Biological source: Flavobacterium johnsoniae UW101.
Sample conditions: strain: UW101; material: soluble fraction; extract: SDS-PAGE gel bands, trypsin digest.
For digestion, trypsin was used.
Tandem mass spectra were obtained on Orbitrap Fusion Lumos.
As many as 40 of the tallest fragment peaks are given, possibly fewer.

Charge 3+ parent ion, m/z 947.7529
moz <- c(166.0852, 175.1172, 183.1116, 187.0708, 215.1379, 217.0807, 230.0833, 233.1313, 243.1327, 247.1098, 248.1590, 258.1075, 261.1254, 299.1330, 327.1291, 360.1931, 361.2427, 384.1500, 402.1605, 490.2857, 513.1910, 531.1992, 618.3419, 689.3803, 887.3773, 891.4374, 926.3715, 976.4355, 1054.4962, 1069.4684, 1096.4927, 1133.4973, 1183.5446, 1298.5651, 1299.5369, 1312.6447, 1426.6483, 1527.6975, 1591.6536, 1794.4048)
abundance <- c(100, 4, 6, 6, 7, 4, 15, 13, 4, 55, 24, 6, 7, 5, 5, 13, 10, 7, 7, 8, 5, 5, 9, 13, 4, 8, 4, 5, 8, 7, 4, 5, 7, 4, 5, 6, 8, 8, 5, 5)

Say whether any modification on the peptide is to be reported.
Yes, oxidation on M2.

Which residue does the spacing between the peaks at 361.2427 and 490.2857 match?
The step is 129.0430; glutamate (E) has residue mass 129.0426 and matches it.

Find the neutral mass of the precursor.
Multiplying (m/z − 1.00728) by 3 gives a neutral mass of 2840.237 Da.

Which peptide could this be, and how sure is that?
VM[Oxidation]IESGAGESSSYTDKEYSDAGAEITK (99%)

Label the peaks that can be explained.
183.1116 b2-CH4SO, 187.0708 int. GE, 215.1379 int. IT, 217.0807 int. ES, 233.1313 int. M[Oxidation]I-CO, 243.1327 int. IE, 247.1098 b2, 248.1590 y2, 258.1075 int. AGE, 261.1254 int. M[Oxidation]I, 360.1931 b3, 361.2427 y3, 490.2857 y4, 618.3419 y6, 689.3803 y7, 891.4374 y9, 976.4355 y18++, 1054.4962 y10, 1069.4684 y20++, 1133.4973 y22++, 1183.5446 y11, 1527.6975 y14